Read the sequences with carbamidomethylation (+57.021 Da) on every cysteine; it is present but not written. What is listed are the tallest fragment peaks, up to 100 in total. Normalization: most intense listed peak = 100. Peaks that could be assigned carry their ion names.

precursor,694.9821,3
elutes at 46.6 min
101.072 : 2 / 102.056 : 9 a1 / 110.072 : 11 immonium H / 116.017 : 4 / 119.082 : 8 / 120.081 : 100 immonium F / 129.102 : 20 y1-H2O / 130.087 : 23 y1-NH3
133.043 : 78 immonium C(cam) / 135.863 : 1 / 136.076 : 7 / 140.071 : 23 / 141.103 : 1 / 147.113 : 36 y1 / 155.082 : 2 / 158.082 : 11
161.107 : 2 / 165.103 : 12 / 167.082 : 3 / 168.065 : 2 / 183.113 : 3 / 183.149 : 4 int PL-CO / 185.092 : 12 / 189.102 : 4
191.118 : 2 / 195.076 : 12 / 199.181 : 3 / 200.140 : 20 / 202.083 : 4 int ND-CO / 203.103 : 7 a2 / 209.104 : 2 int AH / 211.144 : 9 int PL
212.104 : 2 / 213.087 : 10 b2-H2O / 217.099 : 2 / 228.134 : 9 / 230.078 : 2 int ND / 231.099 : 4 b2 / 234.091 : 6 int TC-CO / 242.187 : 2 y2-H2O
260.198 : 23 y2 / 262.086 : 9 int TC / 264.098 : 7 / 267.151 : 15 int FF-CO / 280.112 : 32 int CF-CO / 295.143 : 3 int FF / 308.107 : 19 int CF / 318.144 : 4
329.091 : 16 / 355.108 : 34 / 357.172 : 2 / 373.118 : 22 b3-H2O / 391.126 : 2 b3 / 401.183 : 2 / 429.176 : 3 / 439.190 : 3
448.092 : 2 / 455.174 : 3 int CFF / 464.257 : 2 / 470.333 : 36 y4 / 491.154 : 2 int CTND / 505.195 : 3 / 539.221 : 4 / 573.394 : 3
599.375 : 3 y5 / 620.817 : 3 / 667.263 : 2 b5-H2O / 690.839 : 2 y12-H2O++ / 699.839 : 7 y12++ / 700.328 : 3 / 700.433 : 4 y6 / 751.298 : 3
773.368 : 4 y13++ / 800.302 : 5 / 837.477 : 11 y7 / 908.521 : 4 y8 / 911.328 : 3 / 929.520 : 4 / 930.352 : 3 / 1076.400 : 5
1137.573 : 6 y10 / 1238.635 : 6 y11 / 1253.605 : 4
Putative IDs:
1. ETCFFCTNDAHTEPLLK [0.99]
Mods: only the fixed ones | Formula: C90H135N23O30S2 | Calculated monoisotopic mass: 2081.9187 Da | Intensity explained: 67% | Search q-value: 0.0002 | Order taken from the database: E1-T2, N8-D9, P14-L15

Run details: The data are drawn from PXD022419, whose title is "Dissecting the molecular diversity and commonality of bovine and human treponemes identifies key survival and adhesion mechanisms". Digestion protease: trypsin. These spectra were measured on Q Exactive.